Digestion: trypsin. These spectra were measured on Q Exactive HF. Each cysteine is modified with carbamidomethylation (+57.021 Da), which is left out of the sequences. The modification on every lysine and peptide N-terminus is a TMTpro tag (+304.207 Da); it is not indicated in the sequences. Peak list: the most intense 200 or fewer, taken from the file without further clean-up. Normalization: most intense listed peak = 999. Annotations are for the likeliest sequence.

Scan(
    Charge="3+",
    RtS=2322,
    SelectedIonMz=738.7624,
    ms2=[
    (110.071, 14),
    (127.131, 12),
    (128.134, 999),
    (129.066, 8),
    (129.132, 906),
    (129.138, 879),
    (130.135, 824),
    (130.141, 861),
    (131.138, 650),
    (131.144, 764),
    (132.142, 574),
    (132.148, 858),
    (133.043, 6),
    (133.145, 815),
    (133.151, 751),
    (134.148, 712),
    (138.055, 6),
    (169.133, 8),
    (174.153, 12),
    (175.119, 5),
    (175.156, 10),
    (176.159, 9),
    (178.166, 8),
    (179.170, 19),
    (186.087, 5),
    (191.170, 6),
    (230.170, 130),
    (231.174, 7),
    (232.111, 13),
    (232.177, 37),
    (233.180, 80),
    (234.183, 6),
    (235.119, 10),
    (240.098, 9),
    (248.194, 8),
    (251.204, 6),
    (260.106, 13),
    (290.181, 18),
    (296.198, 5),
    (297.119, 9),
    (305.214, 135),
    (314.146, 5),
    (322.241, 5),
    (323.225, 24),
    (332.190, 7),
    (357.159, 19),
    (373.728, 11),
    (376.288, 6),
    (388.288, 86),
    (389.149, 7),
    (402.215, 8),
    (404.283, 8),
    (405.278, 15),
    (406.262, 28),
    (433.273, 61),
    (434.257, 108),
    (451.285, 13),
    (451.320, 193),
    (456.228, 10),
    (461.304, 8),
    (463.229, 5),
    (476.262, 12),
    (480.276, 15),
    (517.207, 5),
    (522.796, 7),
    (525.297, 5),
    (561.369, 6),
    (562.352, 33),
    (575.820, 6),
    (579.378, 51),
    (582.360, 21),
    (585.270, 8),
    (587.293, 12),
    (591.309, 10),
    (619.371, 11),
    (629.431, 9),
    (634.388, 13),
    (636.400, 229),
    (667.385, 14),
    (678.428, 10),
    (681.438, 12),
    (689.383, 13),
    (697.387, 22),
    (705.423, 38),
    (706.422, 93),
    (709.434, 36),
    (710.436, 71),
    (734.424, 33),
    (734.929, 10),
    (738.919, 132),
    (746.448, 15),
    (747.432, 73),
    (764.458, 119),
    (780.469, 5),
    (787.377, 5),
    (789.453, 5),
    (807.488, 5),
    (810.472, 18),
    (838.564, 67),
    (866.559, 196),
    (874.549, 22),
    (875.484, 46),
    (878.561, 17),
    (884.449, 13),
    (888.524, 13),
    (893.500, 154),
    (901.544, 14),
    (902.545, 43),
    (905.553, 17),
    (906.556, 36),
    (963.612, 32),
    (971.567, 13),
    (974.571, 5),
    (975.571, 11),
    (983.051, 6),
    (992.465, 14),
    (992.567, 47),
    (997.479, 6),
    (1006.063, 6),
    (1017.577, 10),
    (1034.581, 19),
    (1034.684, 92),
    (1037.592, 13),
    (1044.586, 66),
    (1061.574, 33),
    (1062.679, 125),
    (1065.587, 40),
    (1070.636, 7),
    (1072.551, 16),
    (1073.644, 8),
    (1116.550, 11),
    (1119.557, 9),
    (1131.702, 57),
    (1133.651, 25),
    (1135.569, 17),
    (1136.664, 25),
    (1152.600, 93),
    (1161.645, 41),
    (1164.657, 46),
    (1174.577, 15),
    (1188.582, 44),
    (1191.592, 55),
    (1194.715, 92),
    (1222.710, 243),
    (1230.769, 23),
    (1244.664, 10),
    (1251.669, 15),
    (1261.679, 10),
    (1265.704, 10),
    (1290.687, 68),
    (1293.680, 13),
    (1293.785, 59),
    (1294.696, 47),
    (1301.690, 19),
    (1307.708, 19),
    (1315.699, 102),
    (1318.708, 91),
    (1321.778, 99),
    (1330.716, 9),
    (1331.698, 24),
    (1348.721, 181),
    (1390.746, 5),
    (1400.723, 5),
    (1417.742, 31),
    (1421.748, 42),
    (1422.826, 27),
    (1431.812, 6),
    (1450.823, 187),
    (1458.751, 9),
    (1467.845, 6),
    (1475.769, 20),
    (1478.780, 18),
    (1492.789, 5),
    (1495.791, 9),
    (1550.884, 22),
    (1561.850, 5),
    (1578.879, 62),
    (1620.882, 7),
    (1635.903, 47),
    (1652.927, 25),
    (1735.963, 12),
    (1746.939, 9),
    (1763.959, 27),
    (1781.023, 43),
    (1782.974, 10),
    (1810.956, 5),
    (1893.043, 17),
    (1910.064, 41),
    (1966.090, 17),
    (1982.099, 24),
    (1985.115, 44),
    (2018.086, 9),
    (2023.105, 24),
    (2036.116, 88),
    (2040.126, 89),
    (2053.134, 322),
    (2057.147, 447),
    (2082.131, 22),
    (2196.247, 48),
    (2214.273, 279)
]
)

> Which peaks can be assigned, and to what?
- 451.320: y(1)
- 579.378: y(2)
- 636.400: y(3)
- 764.458: y(4)
- 893.500: y(5)
- 992.567: y(6)
- 1152.600: y(7)
- 1251.669: y(8)
- 1348.721: y(9)
- 1781.023: y(10)
- 434.257: b(1)
- 866.559: b(2)
- 963.612: b(3)
- 1062.679: b(4)
- 1222.710: b(5)
- 1321.778: b(6)
- 1450.823: b(7)
- 1578.879: b(8)
- 1635.903: b(9)
- 1763.959: b(10)
- 561.369: y(2)-H2O
- 562.352: y(2)-NH3
- 619.371: y(3)-NH3
- 746.448: y(4)-H2O
- 747.432: y(4)-NH3
- 875.484: y(5)-H2O
- 1135.569: y(7)-NH3
- 1330.716: y(9)-H2O
- 1331.698: y(9)-NH3
- 1561.850: b(8)-NH3
- 1746.939: b(10)-NH3
- 406.262: a(1)
- 838.564: a(2)
- 1034.684: a(4)
- 1194.715: a(5)
- 1293.785: a(6)
- 1422.826: a(7)
- 1550.884: a(8)
- 1735.963: a(10)
- 2214.273: parent
- 314.146: int(QGQ)
- 357.159: int(PVC)
- 389.149: int(CVE)
- 456.228: int(PVCV)
- 517.207: int(CVEQ)
- 585.270: int(PVCVE)
- 629.431: int(KPV)
- 133.043: immonium C(cam)
- 305.214: intact tag
- 127.131: tag reporter
- 128.134: tag reporter
- 129.132: tag reporter
- 129.138: tag reporter
- 130.135: tag reporter
- 130.141: tag reporter
- 131.138: tag reporter
- 131.144: tag reporter
- 132.142: tag reporter
- 132.148: tag reporter
- 133.145: tag reporter
- 133.151: tag reporter
- 134.148: tag reporter

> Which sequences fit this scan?
EKPVCVEQGQK
How sure: very strong

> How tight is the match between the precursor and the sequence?
The error is -0.3 ppm relative to the theoretical m/z of 738.7626.

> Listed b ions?
b1, b2, b3, b4, b5, b6, b7, b8, b9 and b10.

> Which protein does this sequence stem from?
Rho-related GTP-binding protein RhoQ (Rhoq, Q9JJL4), residues 140 to 150.